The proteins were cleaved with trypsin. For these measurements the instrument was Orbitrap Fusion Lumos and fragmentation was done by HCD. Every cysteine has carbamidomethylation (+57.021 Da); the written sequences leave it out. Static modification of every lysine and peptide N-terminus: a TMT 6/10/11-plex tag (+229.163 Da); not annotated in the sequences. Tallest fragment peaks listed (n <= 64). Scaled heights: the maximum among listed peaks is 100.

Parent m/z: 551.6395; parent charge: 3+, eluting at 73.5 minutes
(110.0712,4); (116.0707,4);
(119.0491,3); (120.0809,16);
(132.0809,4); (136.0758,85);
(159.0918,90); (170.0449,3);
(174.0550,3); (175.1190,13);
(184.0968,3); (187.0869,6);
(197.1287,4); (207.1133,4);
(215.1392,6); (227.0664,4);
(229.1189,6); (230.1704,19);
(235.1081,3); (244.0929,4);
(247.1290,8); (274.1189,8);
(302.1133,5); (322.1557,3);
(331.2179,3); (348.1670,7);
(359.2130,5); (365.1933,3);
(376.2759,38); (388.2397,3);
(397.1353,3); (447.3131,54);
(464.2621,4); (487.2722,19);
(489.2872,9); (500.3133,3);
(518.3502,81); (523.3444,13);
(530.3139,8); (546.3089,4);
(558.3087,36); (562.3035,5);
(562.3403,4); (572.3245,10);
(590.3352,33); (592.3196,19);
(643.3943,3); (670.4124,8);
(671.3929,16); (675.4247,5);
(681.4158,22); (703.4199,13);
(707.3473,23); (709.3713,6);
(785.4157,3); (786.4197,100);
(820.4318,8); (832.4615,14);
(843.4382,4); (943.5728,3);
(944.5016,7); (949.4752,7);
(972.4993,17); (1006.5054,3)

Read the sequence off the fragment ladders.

The precursor sits at m/z 551.6395 with charge 3+, so the neutral mass is 1651.897 Da.

y series, read from the C-terminus, beginning at water plus a proton (19.018):
y1 376.2759: +357.2581 = K(+229.16)
y2 447.3131: +71.0372 = A
y3 518.3502: +71.0371 = A
y4 681.4158: +163.0656 = Y
Remaining mass between the last y ion and MH+: 971.49 = a gap of unknown composition

b series, read from the N-terminus, beginning at a proton (1.007):
b1 359.2130: +358.2057 = E with the terminal +229.16
b2 487.2722: +128.0592 = Q
b3 558.3087: +71.0365 = A
b4 671.3929: +113.0842 = L/I
b5 786.4197: +115.0268 = D
b6 972.4993: +186.0796 = W

The match is EQAIDWYAAK (calculated mass 1651.898 Da). The masses do not tell L from I, so that choice is not read from the ladders.

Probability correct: 99%
Marked peaks:
376.2759,y1+
447.3131,y2+
518.3502,y3+
681.4158,y4+
359.2130,b1+
487.2722,b2+
558.3087,b3+
671.3929,b4+
786.4197,b5+
972.4993,b6+
331.2179,a1+
530.3139,a3+
643.3943,a4+
944.5016,a6+
207.1133,int YA-CO
229.1189,int ID
235.1081,int YA
274.1189,int DW-CO
302.1133,int DW
136.0758,imm. Y
159.0918,imm. W
230.1704,whole tag